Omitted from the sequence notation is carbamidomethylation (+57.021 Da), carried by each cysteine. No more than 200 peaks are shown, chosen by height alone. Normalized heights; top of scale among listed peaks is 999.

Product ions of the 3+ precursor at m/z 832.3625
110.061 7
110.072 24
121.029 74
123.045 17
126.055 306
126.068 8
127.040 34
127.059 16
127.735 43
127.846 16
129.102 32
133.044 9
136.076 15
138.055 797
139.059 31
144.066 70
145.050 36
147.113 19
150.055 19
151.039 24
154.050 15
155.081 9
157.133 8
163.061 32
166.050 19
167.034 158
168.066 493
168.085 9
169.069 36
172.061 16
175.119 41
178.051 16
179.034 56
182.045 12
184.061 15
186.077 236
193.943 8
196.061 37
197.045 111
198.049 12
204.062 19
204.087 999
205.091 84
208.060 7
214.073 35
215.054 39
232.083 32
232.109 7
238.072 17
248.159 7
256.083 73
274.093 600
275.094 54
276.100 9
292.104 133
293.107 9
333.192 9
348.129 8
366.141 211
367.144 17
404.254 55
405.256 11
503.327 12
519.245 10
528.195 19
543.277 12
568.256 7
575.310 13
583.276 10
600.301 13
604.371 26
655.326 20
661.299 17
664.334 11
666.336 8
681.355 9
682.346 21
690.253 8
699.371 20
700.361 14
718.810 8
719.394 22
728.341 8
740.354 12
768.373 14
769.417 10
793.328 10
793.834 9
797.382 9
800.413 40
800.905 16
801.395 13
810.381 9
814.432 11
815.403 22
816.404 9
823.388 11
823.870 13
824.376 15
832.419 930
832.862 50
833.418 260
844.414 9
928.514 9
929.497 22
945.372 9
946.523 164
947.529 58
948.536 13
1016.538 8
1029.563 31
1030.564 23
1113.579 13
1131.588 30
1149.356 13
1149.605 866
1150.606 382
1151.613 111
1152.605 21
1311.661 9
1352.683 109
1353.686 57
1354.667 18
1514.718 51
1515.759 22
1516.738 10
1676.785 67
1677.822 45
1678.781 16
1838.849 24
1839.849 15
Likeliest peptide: LN[Glycan:HexNAc3Hex4NeuAc1]DTVGVTK
Posterior probability: 0.90
Formula: C99H167N15O58; Monoisotopic mass: 2494.0579 Da; Error: +3.1 ppm; Matched intensity: 64%; Measured neutral mass: 2494.066 Da; Stretches of unproven order: L1-N2
Ions assigned: 147.113: y1 | 404.254: y4 | 503.327: y5 | 604.371: y6 | 719.394: y7 | 543.277: b5 | 600.301: b6 | 699.371: b7 | 800.413: b8 | 129.102: y1-18 | 682.346: b7-17 | 138.055: HexNAc fragment oxonium | 144.066: HexNAc fragment oxonium | 168.066: HexNAc-2H2O oxonium | 186.077: HexNAc-H2O oxonium | 204.087: HexNAc oxonium | 274.093: NeuAc-H2O oxonium | 292.104: NeuAc oxonium | 366.141: HexHexNAc oxonium | 528.195: Hex2HexNAc oxonium | 575.310: Y1^2 | 946.523: Y0 | 1149.605: Y1 | 1352.683: Y2 | 1514.718: Y3 | 1676.785: Y4 | 1838.849: Y5 | 139.059: HexNAc fragment oxonium+i | 169.069: HexNAc-2H2O oxonium+i | 205.091: HexNAc oxonium+i | 275.094: NeuAc-H2O oxonium+i | 276.100: NeuAc-H2O oxonium+2i | 293.107: NeuAc oxonium+i | 367.144: HexHexNAc oxonium+i | 405.256: y4+i | 947.529: Y0+i | 948.536: Y0+2i | 1150.606: Y1+i | 1151.613: Y1+2i | 1353.686: Y2+i | 1839.849: Y5+i

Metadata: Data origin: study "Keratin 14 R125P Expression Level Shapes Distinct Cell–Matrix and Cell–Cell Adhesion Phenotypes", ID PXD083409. Species: Homo sapiens. Sample details: material: integrin adhesion complexes from keratinocytes; time: 72 h culture; extract: DTBP-crosslinked integrin adhesion complex isolation, in-gel trypsin digestion. The digest was prepared with trypsin. MS instrument: Q Exactive HF.